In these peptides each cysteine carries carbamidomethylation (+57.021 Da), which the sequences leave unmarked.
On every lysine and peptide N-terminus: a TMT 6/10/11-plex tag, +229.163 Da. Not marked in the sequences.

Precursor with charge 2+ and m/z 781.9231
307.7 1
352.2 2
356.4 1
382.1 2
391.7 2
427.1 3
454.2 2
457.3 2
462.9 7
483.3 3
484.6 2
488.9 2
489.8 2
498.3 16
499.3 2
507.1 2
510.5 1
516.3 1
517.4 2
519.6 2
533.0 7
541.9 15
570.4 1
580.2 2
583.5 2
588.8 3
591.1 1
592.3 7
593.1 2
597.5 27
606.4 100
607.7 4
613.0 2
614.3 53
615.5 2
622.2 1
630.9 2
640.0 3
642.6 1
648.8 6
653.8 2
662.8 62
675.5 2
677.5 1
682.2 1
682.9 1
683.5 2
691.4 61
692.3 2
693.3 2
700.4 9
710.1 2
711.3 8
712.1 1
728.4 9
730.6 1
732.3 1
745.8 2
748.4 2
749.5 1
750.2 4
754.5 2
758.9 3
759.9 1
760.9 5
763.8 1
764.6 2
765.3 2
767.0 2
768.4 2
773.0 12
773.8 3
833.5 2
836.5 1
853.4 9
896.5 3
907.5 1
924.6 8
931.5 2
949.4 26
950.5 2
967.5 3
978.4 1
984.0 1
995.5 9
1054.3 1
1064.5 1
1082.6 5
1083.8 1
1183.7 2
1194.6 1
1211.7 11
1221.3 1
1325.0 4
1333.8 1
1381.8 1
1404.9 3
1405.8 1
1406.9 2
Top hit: LRDPAAAASELGY
Conf.: very strong
Other possibilities: none found
Molecular formula: C66[13C]4H112N17[15N]O22
Calculated mass: 1561.8303 Da
Precursor mass error: +0.9 ppm
Explained intensity: 68%
Bond coverage: 10 of 12
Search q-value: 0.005
Source protein: Uroporphyrinogen decarboxylase (Urod, P70697)
Organism: Mus musculus
Cleavage: one end was not made by the enzyme
Order not fixed by the main ion series: L1-R2
Ions assigned:
352.2  y3 +LGY
949.4  y10
499.3  b2 +LR
614.3  b3 +D
711.3  b4 +P
853.4  b6 +AA
924.6  b7 +A
995.5  b8 +A
498.3  b8^2+
1082.6  b9 +S
541.9  b9^2+
1211.7  b10 +E
606.4  b10^2+
662.8  b11^2+ +L
691.4  b12^2+ +G
754.5  a5
896.5  a7
967.5  a8
773.0  p-18^2+
615.5  b3 iso1
712.1  b4 iso1
950.5  y10 iso1

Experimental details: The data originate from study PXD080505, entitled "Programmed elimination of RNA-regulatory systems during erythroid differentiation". The study covers Homo sapiens and Mus musculus. Experimental condition: material: sorted blood reticulocytes; method: TMT multiplexed, SPS-MS3 with FAIMS; fraction: BPRP fraction 02. Proteins were proteolysed with trypsin. How were the ions fragmented? By CID. Fragment tolerance: 0.5 m/z.